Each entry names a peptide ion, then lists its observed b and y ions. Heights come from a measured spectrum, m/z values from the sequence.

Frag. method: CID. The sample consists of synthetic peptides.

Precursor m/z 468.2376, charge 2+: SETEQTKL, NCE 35
217.082;0.46[b2] 260.197;0.11[y2] 318.130;0.06[b3] 360.200;0.05[y6(2+)] 361.245;0.12[y3] 402.690;0.39[b7(2+)] 424.722;0.03[y7(2+)] 447.172;0.07[b4]
489.303;0.08[y4] 575.231;0.08[b5] 618.346;0.13[y5] 676.278;0.22[b6] 719.393;1.00[y6] 804.373;0.52[b7]

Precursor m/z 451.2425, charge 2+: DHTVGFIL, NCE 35
132.102;0.10[y1] 245.186;0.20[y2] 385.695;0.58[b7(2+)] 510.231;0.01[b5] 657.299;0.41[b6] 770.383;1.00[b7]

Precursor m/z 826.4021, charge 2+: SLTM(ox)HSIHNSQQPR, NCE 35
272.172;0.11[y2] 302.171;0.02[b3] 400.230;0.12[y3] 449.206;0.06[b4] 528.289;0.14[y4] 562.761;0.14[b10(2+)] 586.265;0.18[b5] 602.302;0.21[y10(2+)]
615.321;0.47[y5] 626.791;0.03[b11(2+)] 673.297;0.17[b6] 675.820;0.20[y11(2+)] 726.344;0.26[y12(2+)] 729.364;0.58[y6] 739.346;0.03[b13(2+)] 782.886;0.08[y13(2+)]
786.381;0.32[b7] 866.423;1.00[y7] 923.440;0.17[b8] 979.507;0.45[y8] 1037.483;0.11[b9] 1066.539;0.48[y9] 1124.515;0.03[b10] 1203.598;0.24[y10]
1252.574;0.09[b11] 1350.633;0.03[y11] 1380.632;0.24[b12]

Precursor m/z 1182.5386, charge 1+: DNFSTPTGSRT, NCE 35
618.321;0.03[y6] 719.368;0.02[y7] 806.400;0.02[y8] 953.469;0.03[y9] 1063.480;0.08[b10] 1067.512;1.00[y10]

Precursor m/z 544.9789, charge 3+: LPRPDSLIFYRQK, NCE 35
275.171;0.02[y2] 297.672;0.03[y4(2+)] 333.682;0.03[b6(2+)] 367.245;0.09[b3] 371.206;0.33[y5(2+)] 390.224;0.14[b7(2+)] 427.748;0.27[y6(2+)] 431.272;0.11[y3]
446.766;0.11[b8(2+)] 464.298;0.03[b4] 484.290;0.06[y7(2+)] 520.300;0.14[b9(2+)] 527.806;0.31[y8(2+)] 579.325;0.16[b5] 585.319;0.01[y9(2+)] 594.336;0.47[y4]
601.832;0.02[b10(2+)] 633.846;0.03[y10(2+)] 666.357;0.22[b6] 679.883;0.12[b11(2+)] 711.896;0.03[y11(2+)] 741.404;1.00[y5] 743.912;0.24[b12(2+)] 760.423;0.13[y12(2+)]
779.441;0.82[b7] 854.488;0.17[y6] 892.525;0.30[b8] 1039.594;0.03[b9]

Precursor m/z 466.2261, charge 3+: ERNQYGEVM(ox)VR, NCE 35
175.119;0.12[y1] 211.115;0.04[y3(2+)] 260.649;0.31[y4(2+)] 264.630;0.03[b4(2+)] 274.187;0.20[y2] 286.151;0.04[b2] 325.171;0.12[y5(2+)] 346.162;0.33[b5(2+)]
353.681;0.35[y6(2+)] 374.672;0.23[b6(2+)] 400.194;0.46[b3] 421.223;0.88[y3] 435.213;0.24[y7(2+)] 439.194;0.48[b7(2+)] 488.728;0.32[b8(2+)] 499.242;0.03[y8(2+)]
520.291;1.00[y4] 528.253;0.23[b4] 556.264;0.03[y9(2+)] 562.245;0.16[b9(2+)] 611.780;0.33[b10(2+)] 634.314;0.06[y10(2+)] 649.334;0.41[y5] 691.316;0.19[b5]
706.355;0.92[y6] 748.337;0.06[b6] 869.419;0.03[y7] 877.380;0.10[b7]

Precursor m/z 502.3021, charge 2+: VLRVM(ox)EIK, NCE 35
147.113;0.06[y1] 260.197;0.64[y2] 369.261;0.06[b3] 372.707;0.08[b6(2+)] 429.249;0.03[b7(2+)] 615.365;0.06[b5] 744.407;1.00[b6] 857.491;0.31[b7]

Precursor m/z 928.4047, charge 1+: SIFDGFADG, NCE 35
348.192;0.01[b3] 409.172;0.01[y4] 463.219;0.07[b4] 466.193;0.06[y5] 520.240;0.10[b5] 581.220;0.21[y6] 667.309;0.55[b6] 728.289;0.58[y7]
738.346;0.55[b7] 853.373;1.00[b8]